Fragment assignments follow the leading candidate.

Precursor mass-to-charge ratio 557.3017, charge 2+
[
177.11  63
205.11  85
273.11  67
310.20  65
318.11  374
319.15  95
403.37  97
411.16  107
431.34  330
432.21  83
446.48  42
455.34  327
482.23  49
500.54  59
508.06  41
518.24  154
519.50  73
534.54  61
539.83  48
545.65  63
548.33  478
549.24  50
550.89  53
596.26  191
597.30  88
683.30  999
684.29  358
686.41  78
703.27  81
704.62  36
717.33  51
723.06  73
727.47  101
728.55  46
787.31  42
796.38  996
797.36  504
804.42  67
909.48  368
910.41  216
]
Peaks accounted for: y2+ +YK = 310.20; y3+ +T = 411.16; y4+ +A = 482.23; y5+ +N = 596.26; y6+ +S = 683.30; y7+ +I = 796.38; y8+ +I = 909.48; y8++ = 455.34; b2+ +GF = 205.11; b3+ +I = 318.11; b4+ +I = 431.34; b5+ +S = 518.24; b7+ +NA = 703.27; b8+ +T = 804.42; b7-NH3+ = 686.41; b8-NH3+ = 787.31; a2+ = 177.11; a4+ = 403.37; precursor-H2O++ = 548.33; b4+ isotope = 432.21; y5+ isotope = 597.30; y6+ isotope = 684.29; y7+ isotope = 797.36; y8+ isotope = 910.41
Ranking:
  GFIISNATYK: very high
Modifications: none | Molecular formula: C52H80N12O15 | Monoisotopic mass: 1112.5866 Da | Precursor mass error: +2.0 ppm | Share of listed intensity explained: 87% | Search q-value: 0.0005 | From protein: Vascular endothelial growth factor receptor 1 (FLT1, P17948) | Protein positions: 191-200 | Species: Homo sapiens | Precursor neutral mass: 1112.589 Da

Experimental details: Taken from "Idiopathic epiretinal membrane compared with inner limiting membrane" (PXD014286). This one is from Homo sapiens. Experimental condition: material: epiretinal membrane; clinical group: idiopathic epiretinal membrane. The digesting enzyme was trypsin. Mass spectrometer: Orbitrap Fusion. Fragmentation method: CID. Fragment masses are of low resolution, good to about 0.5 m/z.